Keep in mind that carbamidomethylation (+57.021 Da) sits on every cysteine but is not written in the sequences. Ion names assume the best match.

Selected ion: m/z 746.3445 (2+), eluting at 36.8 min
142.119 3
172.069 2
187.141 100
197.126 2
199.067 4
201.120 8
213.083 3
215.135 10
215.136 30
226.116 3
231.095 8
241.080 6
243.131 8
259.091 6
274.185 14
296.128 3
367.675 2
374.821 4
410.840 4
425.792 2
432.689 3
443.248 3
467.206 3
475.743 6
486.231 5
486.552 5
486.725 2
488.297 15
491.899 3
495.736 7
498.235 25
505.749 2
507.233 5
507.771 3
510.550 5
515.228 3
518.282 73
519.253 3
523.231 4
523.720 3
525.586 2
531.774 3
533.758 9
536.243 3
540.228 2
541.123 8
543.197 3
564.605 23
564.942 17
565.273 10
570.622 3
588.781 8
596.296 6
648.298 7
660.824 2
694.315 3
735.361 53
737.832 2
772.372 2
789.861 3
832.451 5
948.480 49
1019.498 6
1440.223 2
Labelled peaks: 172.07: b2 | 274.19: y2 | 486.23: y4-H2O | 531.77: y9++ | 596.30: y10++ | 660.82: y11++ | 737.83: precursor-NH3++ | 832.45: y7
What it could be: {"NGEETESIKDDVR": "fairly high, 90%"}
Elemental formula: C59H98N18O27; Calculated mass: 1490.6849 Da; Error: -7.0 ppm; Protein: Serine--tRNA ligase (serS, A0A1N5SXE7); Residues: 65-77; Organism: Cuniculiplasma divulgatum; Precursor neutral mass: 1490.674 Da; Residues the ladder does not order: N1-G2, T5-E6, S7-D11, V12-R13

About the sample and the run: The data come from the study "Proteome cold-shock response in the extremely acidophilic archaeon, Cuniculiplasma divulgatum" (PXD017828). Organism of origin: Cuniculiplasma divulgatum. Cells bead-beaten in ammonium bicarbonate with protease inhibitors; RapiGest denaturation, DTT/iodoacetamide, overnight trypsin digestion; glycophosphorylase B standard spiked; nanoACQUITY UPLC with SYNAPT G2-Si label-free quantification. Recorded for this sample: strain: S5 (JCM 30642T); material: cells; medium: modified DSMZ medium 88. Digested with trypsin.